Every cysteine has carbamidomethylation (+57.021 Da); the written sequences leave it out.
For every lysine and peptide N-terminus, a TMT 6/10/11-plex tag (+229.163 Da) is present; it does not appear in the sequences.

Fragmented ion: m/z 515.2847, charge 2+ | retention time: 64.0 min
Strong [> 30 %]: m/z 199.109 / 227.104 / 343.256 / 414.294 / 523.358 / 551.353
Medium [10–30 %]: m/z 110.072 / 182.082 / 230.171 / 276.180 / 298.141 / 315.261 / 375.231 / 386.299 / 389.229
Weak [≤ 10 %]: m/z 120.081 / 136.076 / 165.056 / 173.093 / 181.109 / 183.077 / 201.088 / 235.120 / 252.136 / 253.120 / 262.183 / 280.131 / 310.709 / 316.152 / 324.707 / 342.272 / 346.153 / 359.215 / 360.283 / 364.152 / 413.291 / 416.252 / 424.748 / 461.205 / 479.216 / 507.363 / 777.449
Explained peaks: 182.082 y1, 253.120 y2, 479.216 y4, 343.256 b1, 414.294 b2, 551.353 b3, 324.707 b4^2+, 777.449 b5, 389.229 b5^2+, 424.748 b6^2+, 364.152 y3-H2O, 461.205 y4-H2O, 315.261 a1, 386.299 a2, 523.358 a3, 173.093 EA-CO internal, 183.077 EA-H2O internal, 199.109 PE-CO internal, 201.088 EA internal, 227.104 PE internal, 235.120 HP internal, 280.131 PEA-H2O internal, 298.141 PEA internal, 110.072 immonium H, 136.076 immonium Y, 230.171 tag ion
Peptide call: LAHPEAY
Conf.: secure, 99%
Mass error: +5.3 ppm; Bonds covered: 6 of 6; Protein match: Exonuclease RNase T and DNA polymerase III (Dhaf_2950, B8FYQ0); Residues: 89-95; Protein's organism: Desulfitobacterium hafniense; Precursor neutral mass: 1028.555 Da; Termini: one end was not made by the enzyme

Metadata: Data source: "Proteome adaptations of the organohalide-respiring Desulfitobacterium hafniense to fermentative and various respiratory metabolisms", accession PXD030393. Taxon: Desulfitobacterium hafniense DCB-2. Conditions of this sample: strain: DCB-2; material: cells; extract: OFF-Gel peptide fraction; fraction: 05. The digest was prepared with trypsin. Acquisition details: instrument Orbitrap Fusion Lumos, fragmentation HCD.